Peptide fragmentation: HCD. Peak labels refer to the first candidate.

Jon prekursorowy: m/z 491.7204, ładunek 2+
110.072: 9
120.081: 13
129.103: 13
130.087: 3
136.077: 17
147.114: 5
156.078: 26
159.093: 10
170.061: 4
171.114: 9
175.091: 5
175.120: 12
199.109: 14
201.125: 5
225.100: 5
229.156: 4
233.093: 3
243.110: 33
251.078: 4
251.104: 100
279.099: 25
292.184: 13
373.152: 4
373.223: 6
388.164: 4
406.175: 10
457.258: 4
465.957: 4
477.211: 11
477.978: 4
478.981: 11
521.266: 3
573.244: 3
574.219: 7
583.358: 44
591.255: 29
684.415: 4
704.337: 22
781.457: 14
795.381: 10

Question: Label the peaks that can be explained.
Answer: [(156.078, "y1+"), (243.110, "y2+"), (406.175, "y3+"), (477.211, "y4+"), (591.255, "y5+"), (704.337, "y6+"), (279.099, "b2+"), (225.100, "y2-H2O+"), (388.164, "y3-H2O+"), (573.244, "y5-H2O+"), (251.104, "a2+"), (110.072, "Imm-H"), (136.077, "Imm-Y")]

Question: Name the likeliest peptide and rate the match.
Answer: DYINAYSH (firm, 99%)

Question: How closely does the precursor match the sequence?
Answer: With a calculated m/z of 491.7169, the error comes to +7.2 ppm.

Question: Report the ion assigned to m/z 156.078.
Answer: m/z 156.078 = y1+; the last residue (H), charge 1+.